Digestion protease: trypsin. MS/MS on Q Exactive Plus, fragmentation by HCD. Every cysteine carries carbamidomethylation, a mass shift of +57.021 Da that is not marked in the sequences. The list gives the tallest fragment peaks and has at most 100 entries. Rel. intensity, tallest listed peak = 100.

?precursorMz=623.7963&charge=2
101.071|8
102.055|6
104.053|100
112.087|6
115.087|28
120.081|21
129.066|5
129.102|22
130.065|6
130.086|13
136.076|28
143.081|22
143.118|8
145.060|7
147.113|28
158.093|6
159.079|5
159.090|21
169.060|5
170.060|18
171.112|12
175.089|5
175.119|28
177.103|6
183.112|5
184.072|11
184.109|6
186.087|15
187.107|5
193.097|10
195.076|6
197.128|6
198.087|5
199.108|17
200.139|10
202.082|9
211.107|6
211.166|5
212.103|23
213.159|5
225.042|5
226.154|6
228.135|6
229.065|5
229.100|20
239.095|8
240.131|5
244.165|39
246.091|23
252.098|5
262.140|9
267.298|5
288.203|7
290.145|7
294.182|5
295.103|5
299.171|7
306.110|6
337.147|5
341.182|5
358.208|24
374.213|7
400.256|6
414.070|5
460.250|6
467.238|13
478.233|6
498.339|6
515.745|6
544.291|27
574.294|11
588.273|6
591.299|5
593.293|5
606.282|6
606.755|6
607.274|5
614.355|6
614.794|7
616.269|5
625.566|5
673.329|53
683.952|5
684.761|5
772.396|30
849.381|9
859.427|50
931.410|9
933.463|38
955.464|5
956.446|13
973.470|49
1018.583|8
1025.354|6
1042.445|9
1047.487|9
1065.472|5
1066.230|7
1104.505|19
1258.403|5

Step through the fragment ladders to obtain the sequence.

Neutral precursor mass: 1245.578 Da, from m/z 623.7963 at charge 2+.

y ions, from the C-terminus, starting at water plus a proton (19.018):
y1 147.113: +128.095 = K
y2 244.165: +97.052 = P
y3 358.208: +114.043 = N
y4 544.291: +186.083 = W
y5 673.329: +129.038 = E
y6 772.396: +99.067 = V
y7 859.427: +87.031 = S
y8 973.470: +114.043 = N
y9 1104.505: +131.035 = M
End of the y ladder to MH+: 142.08 = a mass that would fit A + A

Reading, N- to C-terminus: [gap 142.08]MNSVEWNPK (unresolved stretches are given as masses).

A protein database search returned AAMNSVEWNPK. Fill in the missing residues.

142.08 = AA (calculated 142.074)
Total: 1245.581 Da calculated, 1245.578 Da from the precursor.

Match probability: 99%
Fragment assignments: imm. M (104.053), y5 (673.329), y7 (859.427), y8 (973.470), y2 (244.165), y6 (772.396), y1 (147.113), a2 (115.087), y4 (544.291), y3 (358.208), internal MN (246.091), internal NP (212.103), b2 (143.081), y1-H2O (129.102), imm. W (159.090), y9 (1104.505), y8-NH3 (956.446), y1-NH3 (130.086), internal NS-H2O (184.072), internal NS (202.082), p-H2O++ (614.794), imm. E (102.055), internal NP-CO (184.109), y2-H2O (226.154), y8-H2O++ (478.233), y10++ (588.273), internal SV (187.107), y8-H2O (955.464), y3-NH3 (341.182)